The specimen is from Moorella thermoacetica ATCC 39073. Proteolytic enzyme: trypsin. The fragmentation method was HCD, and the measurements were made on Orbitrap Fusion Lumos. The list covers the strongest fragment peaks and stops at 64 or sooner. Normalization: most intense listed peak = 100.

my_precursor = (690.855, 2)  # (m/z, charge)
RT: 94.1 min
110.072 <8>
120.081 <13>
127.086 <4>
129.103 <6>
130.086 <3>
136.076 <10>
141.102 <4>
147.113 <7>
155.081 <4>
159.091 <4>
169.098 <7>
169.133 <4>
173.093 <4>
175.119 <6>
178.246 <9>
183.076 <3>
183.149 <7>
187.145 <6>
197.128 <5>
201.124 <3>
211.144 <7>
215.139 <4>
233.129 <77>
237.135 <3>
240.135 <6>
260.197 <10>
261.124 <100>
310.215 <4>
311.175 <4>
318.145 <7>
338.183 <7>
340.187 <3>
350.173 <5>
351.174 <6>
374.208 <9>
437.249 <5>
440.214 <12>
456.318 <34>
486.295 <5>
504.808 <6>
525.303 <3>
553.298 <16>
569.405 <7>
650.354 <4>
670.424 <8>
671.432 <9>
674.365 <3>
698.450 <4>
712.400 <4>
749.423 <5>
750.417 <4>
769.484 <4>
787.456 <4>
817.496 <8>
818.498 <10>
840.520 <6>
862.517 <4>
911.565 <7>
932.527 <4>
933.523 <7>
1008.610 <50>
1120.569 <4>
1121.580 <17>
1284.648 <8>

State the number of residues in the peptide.
It contains 12 residues.

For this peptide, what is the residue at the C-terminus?
Arginine [R].

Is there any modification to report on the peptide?
No, there is none to report.

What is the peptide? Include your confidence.
PYGMDFPAITIR
Reliability: very strong

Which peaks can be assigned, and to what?
120.081  imm(F)
136.076  imm(Y)
175.119  y1+
233.129  a2+
261.124  b2+
318.145  b3+
670.424  y6+
817.496  y7+
932.527  y8+

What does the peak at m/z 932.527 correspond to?
The signal at m/z 932.527 corresponds to y8+, namely the last 8 residues (DFPAITIR), charge 1+.

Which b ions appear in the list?
b2 and b3.

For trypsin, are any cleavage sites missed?
Zero missed sites.